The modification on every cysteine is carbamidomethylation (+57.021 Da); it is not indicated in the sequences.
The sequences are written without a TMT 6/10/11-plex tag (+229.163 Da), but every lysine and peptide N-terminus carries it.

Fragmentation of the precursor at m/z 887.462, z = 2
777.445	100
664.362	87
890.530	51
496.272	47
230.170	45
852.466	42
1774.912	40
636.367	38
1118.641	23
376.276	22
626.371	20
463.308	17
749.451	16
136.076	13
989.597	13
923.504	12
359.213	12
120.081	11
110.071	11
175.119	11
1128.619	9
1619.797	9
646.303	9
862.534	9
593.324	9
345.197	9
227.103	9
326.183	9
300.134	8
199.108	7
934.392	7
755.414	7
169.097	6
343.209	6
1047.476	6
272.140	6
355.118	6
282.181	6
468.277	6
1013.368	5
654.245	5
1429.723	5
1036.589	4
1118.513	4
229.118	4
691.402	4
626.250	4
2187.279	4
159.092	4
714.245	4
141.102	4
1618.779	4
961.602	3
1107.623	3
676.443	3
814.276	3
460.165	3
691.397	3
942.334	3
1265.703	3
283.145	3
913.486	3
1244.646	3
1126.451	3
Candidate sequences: {"DWDCQLALSLPAR": "75%"}
Precursor neutral mass: 1772.909 Da
Peak annotations: 159.092 Imm-W, 175.119 y1, 230.170 whole tag, 326.183 y3-NH3, 343.209 y3, 345.197 b1, 646.303 b3, 934.392 b5, 1047.476 b6, 1118.513 b7, 1128.619 y10, 1429.723 y12

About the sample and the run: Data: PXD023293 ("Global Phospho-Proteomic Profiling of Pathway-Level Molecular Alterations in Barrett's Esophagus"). The sample derives from Homo sapiens. Conditions of this sample: material: esophageal biopsy; multiplexed: Barrett's esophagus, paired adjacent normal and non-Barrett's control biopsies. Proteins were proteolysed with trypsin. The peptides were measured on Q Exactive HF-X. The peak lists were processed by MaxQuant, which moves fragments of known charge to their 1+ m/z.